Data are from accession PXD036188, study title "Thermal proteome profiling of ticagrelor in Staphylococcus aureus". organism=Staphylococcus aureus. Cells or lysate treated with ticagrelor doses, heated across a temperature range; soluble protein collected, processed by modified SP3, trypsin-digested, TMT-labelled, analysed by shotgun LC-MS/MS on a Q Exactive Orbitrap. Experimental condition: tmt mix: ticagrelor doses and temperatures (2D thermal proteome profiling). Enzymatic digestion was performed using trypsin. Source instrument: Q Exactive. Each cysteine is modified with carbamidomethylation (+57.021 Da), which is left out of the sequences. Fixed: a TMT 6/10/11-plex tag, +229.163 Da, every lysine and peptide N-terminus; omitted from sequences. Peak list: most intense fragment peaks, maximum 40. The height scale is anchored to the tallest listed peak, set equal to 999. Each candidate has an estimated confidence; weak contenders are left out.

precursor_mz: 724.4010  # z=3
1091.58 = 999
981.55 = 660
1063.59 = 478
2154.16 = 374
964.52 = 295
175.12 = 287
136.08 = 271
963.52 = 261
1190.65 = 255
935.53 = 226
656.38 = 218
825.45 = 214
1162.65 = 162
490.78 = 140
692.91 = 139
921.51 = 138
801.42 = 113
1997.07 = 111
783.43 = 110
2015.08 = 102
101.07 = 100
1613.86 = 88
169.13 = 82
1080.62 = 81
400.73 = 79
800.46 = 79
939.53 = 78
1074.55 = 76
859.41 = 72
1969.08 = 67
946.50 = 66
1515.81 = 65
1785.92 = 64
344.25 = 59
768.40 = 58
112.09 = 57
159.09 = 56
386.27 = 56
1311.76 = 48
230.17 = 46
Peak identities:
- y1+, 175.12
- y5+, 656.38
- y8+, 981.55
- y9+, 1080.62
- y16+, 1785.92
- b1+, 386.27
- b6+, 800.46
- b6++, 400.73
- b7+, 963.52
- b8+, 1091.58
- b9+, 1190.65
- b12+, 1515.81
- b16+, 1997.07
- y6-NH3+, 768.40
- y8-NH3+, 964.52
- y9-NH3+, 1063.59
- b6-NH3+, 783.43
- b7-NH3+, 946.50
- b8-NH3+, 1074.55
- a7+, 935.53
- a9+, 1162.65
- a16+, 1969.08
- immonium Q, 101.07
- immonium R-NH3, 112.09
- immonium Y, 136.08
- whole tag, 230.17
Proposed peptide: RVGGSNYQVPVEVRPER
Est. probability: 90%
Modifications: only the fixed ones | Monoisotopic mass: 2170.1810 Da | Precursor error: +0.1 ppm | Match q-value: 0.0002 | Source protein: Small ribosomal subunit protein uS7 (rpsG, P66615) | Protein positions: 79-95 | Species: Staphylococcus aureus